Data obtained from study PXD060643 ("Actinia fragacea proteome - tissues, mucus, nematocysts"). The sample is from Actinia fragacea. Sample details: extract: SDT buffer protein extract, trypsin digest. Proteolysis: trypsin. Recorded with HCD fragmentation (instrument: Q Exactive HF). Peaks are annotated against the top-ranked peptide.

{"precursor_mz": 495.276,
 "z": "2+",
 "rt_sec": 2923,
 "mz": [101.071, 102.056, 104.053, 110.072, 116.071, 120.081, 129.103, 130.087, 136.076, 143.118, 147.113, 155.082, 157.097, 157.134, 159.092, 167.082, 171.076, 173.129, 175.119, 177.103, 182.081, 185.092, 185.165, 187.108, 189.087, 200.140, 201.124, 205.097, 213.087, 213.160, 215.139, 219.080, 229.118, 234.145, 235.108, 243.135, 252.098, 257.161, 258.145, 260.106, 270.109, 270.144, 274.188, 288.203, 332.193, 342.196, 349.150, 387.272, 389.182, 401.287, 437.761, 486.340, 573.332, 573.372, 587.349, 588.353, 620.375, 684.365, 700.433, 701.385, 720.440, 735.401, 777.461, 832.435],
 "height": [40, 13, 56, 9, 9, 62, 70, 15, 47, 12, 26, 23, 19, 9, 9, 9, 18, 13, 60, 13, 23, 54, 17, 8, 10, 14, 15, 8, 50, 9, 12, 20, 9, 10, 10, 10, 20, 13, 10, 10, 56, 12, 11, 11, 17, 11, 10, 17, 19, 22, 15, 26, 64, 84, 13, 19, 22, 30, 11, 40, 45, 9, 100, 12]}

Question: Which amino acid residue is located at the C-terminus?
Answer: Arginine [R].

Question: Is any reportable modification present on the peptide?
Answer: No modification to report.

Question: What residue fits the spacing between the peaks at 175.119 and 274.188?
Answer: Measured gap 99.069 versus residue mass 99.068: a match to valine (V).

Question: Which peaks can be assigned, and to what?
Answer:
- y1, 175.119
- y2, 274.188
- y3, 387.272
- y4, 486.340
- y5, 573.372
- y6, 720.440
- y7, 777.461
- y8 2+, 437.761
- b2, 213.087
- b3, 270.109
- y2-NH3, 257.161
- b3-H2O, 252.098
- a2, 185.092
- PGFS internal, 389.182
- immonium F, 120.081

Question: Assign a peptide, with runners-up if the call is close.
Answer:
1. DPGFSVIVR - almost certain, 99%

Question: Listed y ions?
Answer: y1, y2, y3, y4, y5, y6, y7 and y8.

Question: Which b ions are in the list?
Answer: b2 and b3.